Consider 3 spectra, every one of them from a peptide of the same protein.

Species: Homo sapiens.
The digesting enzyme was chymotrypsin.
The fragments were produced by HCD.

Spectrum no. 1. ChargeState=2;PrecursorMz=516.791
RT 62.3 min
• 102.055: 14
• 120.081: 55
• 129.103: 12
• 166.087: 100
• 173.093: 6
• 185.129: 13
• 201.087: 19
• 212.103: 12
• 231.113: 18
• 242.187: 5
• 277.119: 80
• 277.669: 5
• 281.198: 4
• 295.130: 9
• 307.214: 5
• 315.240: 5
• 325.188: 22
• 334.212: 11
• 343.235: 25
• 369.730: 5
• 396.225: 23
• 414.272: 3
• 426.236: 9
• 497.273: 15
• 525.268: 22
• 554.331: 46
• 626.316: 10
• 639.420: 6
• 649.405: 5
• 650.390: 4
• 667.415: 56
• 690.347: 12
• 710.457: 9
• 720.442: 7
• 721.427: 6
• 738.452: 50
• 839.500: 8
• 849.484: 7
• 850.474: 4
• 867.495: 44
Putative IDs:
- KITPNLAEF [confident]
Fragment matches:
• 102.055: 14 [E immonium]
• 120.081: 55 [F immonium]
• 129.103: 12 [unassigned]
• 166.087: 100 [y1]
• 173.093: 6 [int AE-28]
• 185.129: 13 [int LA]
• 201.087: 19 [int AE]
• 212.103: 12 [int PN]
• 231.113: 18 [unassigned]
• 242.187: 5 [b2]
• 277.119: 80 [y2-18]
• 277.669: 5 [b5^2+]
• 281.198: 4 [unassigned]
• 295.130: 9 [y2]
• 307.214: 5 [unassigned]
• 315.240: 5 [a3]
• 325.188: 22 [int PNL]
• 334.212: 11 [b6^2+]
• 343.235: 25 [b3]
• 369.730: 5 [b7^2+]
• 396.225: 23 [int PNLA]
• 414.272: 3 [unassigned]
• 426.236: 9 [int ITPN]
• 497.273: 15 [unassigned]
• 525.268: 22 [int PNLAE]
• 554.331: 46 [b5]
• 626.316: 10 [unassigned]
• 639.420: 6 [a6]
• 649.405: 5 [b6-18]
• 650.390: 4 [b6-17]
• 667.415: 56 [b6]
• 690.347: 12 [y6]
• 710.457: 9 [a7]
• 720.442: 7 [b7-18]
• 721.427: 6 [b7-17]
• 738.452: 50 [b7]
• 839.500: 8 [a8]
• 849.484: 7 [b8-18]
• 850.474: 4 [b8-17]
• 867.495: 44 [b8]

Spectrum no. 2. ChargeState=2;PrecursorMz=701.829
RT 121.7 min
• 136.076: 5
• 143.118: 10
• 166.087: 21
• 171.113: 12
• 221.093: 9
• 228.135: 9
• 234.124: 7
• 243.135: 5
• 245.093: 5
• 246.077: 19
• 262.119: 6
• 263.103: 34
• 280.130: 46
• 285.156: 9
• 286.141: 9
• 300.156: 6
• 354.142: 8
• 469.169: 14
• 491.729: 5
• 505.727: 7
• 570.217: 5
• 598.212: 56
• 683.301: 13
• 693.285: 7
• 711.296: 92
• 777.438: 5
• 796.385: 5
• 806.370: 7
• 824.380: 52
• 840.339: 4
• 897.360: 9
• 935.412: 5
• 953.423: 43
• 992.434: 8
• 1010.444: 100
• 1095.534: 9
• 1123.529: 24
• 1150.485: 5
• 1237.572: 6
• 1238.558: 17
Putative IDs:
- DTHDEILEGLNF [confident]
Fragment matches:
• 136.076: 5 [unassigned]
• 143.118: 10 [int GL-28]
• 166.087: 21 [y1]
• 171.113: 12 [int GL]
• 221.093: 9 [unassigned]
• 228.135: 9 [int LN]
• 234.124: 7 [unassigned]
• 243.135: 5 [int EI]
• 245.093: 5 [unassigned]
• 246.077: 19 [unassigned]
• 262.119: 6 [y2-18]
• 263.103: 34 [y2-17]
• 280.130: 46 [y2]
• 285.156: 9 [int GLN]
• 286.141: 9 [unassigned]
• 300.156: 6 [int LEG]
• 354.142: 8 [b3]
• 469.169: 14 [b4]
• 491.729: 5 [unassigned]
• 505.727: 7 [b9^2+]
• 570.217: 5 [a5]
• 598.212: 56 [b5]
• 683.301: 13 [a6]
• 693.285: 7 [b6-18]
• 711.296: 92 [b6]
• 777.438: 5 [unassigned]
• 796.385: 5 [a7]
• 806.370: 7 [b7-18]
• 824.380: 52 [b7]
• 840.339: 4 [unassigned]
• 897.360: 9 [unassigned]
• 935.412: 5 [b8-18]
• 953.423: 43 [b8]
• 992.434: 8 [b9-18]
• 1010.444: 100 [b9]
• 1095.534: 9 [a10]
• 1123.529: 24 [b10]
• 1150.485: 5 [unassigned]
• 1237.572: 6 [b11]
• 1238.558: 17 [unassigned]

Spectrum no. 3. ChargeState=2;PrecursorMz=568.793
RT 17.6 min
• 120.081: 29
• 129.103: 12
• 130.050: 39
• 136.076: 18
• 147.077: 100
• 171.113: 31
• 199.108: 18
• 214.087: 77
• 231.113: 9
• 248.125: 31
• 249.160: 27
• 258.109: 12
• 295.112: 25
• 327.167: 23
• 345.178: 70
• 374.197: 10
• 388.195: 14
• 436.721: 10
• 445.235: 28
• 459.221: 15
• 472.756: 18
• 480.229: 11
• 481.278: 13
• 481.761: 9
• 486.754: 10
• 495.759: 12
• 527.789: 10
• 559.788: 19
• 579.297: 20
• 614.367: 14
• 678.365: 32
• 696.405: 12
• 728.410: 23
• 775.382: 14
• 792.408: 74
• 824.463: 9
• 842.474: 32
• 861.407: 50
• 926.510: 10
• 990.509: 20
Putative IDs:
- FM[Oxidation]GKVVNPTQ [confident]
Fragment matches:
• 120.081: 29 [F immonium]
• 129.103: 12 [unassigned]
• 130.050: 39 [y1-17]
• 136.076: 18 [unassigned]
• 147.077: 100 [y1]
• 171.113: 31 [int PT-28]
• 199.108: 18 [int PT]
• 214.087: 77 [unassigned]
• 231.113: 9 [b2-64]
• 248.125: 31 [y2]
• 249.160: 27 [unassigned]
• 258.109: 12 [unassigned]
• 295.112: 25 [b2]
• 327.167: 23 [y3-18]
• 345.178: 70 [y3]
• 374.197: 10 [unassigned]
• 388.195: 14 [b7-17^2+]
• 436.721: 10 [b8-17^2+]
• 445.235: 28 [b8^2+]
• 459.221: 15 [y4]
• 472.756: 18 [unassigned]
• 480.229: 11 [b4]
• 481.278: 13 [unassigned]
• 481.761: 9 [unassigned]
• 486.754: 10 [b9-18^2+]
• 495.759: 12 [b9^2+]
• 527.789: 10 [unassigned]
• 559.788: 19 [parent-18^2+]
• 579.297: 20 [b5]
• 614.367: 14 [b6-64]
• 678.365: 32 [b6]
• 696.405: 12 [unassigned]
• 728.410: 23 [b7-64]
• 775.382: 14 [b7-17]
• 792.408: 74 [b7]
• 824.463: 9 [y8-18]
• 842.474: 32 [y8]
• 861.407: 50 [unassigned]
• 926.510: 10 [b9-64]
• 990.509: 20 [b9]

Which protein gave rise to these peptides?
Alpha-1-antitrypsin (SERPINA1, P01009).

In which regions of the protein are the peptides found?
KITPNLAEF (49-57), DTHDEILEGLNF (95-106), FMGKVVNPTQ (408-417).

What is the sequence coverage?
The coverage comes to 31 of 418 residues, or 7%.